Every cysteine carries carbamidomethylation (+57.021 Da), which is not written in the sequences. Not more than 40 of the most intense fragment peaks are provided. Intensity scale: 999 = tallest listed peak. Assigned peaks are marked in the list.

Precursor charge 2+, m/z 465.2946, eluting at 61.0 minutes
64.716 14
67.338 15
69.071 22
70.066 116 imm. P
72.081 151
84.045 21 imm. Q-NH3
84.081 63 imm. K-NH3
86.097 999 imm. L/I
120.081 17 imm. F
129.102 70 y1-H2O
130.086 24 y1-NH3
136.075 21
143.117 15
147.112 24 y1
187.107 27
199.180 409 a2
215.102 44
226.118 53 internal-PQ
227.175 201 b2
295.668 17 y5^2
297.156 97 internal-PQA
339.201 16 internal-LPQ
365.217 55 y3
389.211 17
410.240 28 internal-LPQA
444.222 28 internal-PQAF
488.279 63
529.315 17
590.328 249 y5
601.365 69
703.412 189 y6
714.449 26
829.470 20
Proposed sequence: IILPQAFK, 0.95
Calculated monoisotopic mass: 928.5746 Da
Precursor mass error: +0.1 ppm
Matched intensity: 84%
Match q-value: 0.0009
Protein's organism: Streptococcus mutans
Neutral mass: 928.575 Da
Order taken from the database: P4-Q5, A6-F7

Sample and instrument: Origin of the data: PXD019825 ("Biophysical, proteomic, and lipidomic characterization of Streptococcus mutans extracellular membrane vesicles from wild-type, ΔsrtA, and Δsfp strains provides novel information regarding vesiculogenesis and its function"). Species sampled: Streptococcus mutans serotype C. The sample: material: cytoplasmic membrane; medium: Terleckyj defined medium; genotype: sfp deletion. Cleavage enzyme: trypsin. The instrument in this experiment was Q Exactive HF.